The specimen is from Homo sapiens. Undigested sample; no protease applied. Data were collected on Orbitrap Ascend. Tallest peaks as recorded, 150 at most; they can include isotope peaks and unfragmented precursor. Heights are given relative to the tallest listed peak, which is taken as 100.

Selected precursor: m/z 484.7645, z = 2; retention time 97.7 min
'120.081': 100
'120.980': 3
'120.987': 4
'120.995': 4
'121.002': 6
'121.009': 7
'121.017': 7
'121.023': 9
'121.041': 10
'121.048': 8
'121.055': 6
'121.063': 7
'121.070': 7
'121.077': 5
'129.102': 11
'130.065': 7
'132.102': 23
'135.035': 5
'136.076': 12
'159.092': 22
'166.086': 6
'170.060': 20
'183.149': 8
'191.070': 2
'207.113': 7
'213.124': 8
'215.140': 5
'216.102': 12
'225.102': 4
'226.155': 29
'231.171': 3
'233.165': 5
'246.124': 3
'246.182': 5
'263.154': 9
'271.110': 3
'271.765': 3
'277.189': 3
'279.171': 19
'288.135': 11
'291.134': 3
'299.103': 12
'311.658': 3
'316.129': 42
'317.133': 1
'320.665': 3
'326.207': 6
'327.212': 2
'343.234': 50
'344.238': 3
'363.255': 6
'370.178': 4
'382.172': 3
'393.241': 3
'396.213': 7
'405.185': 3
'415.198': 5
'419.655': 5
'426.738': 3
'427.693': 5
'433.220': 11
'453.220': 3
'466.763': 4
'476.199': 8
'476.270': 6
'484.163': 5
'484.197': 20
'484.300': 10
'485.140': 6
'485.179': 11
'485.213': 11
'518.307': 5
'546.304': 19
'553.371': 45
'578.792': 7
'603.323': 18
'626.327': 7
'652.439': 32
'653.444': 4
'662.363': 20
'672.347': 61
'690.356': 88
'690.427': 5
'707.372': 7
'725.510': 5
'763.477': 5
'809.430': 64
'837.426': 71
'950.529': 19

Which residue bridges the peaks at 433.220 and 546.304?
A gap of 113.084 fits leucine or isoleucine (L/I), residue mass 113.084.

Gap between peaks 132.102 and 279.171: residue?
Gap: 147.069 | Match: phenylalanine (F) | Residue mass: 147.068

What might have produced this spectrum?
1. REFIGSFL [95%]

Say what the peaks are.
y1: 132.102
y2: 279.171
b3: 433.220
b4: 546.304
b5: 603.323
b6: 690.356
b7: 837.426
b6-18: 672.347
a4: 518.307
a6: 662.363
a7: 809.430
imm(F): 120.081